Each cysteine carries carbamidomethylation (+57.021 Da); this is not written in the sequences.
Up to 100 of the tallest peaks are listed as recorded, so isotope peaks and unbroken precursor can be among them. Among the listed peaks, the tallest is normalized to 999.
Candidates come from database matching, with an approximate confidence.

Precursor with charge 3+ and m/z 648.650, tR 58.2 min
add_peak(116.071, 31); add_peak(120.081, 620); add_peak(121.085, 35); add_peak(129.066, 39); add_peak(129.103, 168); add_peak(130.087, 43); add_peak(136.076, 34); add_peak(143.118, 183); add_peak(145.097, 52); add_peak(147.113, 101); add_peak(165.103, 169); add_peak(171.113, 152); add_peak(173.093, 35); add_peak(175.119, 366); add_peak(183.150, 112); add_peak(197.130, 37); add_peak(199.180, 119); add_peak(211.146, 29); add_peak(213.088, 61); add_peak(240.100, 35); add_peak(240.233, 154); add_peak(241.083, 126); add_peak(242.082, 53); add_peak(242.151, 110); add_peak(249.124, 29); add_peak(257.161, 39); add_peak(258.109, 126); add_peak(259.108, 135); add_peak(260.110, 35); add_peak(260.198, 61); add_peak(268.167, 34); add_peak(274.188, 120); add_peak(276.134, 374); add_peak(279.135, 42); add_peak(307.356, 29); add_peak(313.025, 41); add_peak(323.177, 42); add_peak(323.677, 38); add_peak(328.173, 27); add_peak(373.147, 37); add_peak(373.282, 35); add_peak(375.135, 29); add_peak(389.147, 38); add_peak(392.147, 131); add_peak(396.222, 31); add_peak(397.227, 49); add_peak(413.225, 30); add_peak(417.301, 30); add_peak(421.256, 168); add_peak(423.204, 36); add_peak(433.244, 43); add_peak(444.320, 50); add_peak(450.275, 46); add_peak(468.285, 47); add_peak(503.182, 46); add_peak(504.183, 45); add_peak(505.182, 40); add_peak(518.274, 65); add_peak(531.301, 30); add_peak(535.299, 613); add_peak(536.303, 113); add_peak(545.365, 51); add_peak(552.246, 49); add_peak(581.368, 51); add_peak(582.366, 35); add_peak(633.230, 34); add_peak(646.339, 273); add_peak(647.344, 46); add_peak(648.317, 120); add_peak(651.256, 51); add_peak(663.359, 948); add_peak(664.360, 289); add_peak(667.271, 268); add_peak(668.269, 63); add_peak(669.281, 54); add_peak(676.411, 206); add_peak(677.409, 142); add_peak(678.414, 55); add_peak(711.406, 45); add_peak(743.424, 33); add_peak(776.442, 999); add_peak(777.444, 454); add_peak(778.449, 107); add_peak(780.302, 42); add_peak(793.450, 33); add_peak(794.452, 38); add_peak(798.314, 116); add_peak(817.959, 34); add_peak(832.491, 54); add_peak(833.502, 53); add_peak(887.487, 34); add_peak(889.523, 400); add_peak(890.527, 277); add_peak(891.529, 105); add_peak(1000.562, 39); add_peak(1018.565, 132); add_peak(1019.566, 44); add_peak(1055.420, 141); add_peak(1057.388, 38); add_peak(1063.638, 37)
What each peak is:
- 120.081: immonium F
- 121.085: immonium F M+1
- 175.119: y1+
- 240.100: QE-H2O internal
- 242.151: IQ internal
- 257.161: y2-NH3+
- 258.109: QE internal
- 259.108: b2-NH3+
- 260.110: b2-NH3+ M+1
- 274.188: y2+
- 276.134: b2+
- 375.135: DMQ internal
- 389.147: MQE internal
- 392.147: FED internal
- 421.256: y3+
- 423.204: b3+
- 518.274: y4-NH3+
- 535.299: y4+
- 536.303: y4+ M+1
- 552.246: b4+
- 663.359: y5+
- 664.360: y5+ M+1
- 667.271: b5+
- 668.269: b5+ M+1
- 776.442: y6+
- 777.444: y6+ M+1
- 778.449: y6+ M+2
- 780.302: b6-H2O+
- 798.314: b6+
- 889.523: y7+
- 890.527: y7+ M+1
- 891.529: y7+ M+2
- 1000.562: y8-H2O+
- 1018.565: y8+
- 1019.566: y8+ M+1
- 1055.420: b8+
First choice: FQFEDMQEIIQNFVR
Est. probability: 99%
Modifications: none | Calculated mass: 1942.9247 Da | Source protein: Protein NDRG2 (NDRG2, Q9UN36) | Protein positions: 83-97 | Taxon: Homo sapiens | Order not shown by the fragments: F1-Q2

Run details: In terms of species, the sample is from Homo sapiens. The fragments were produced by HCD.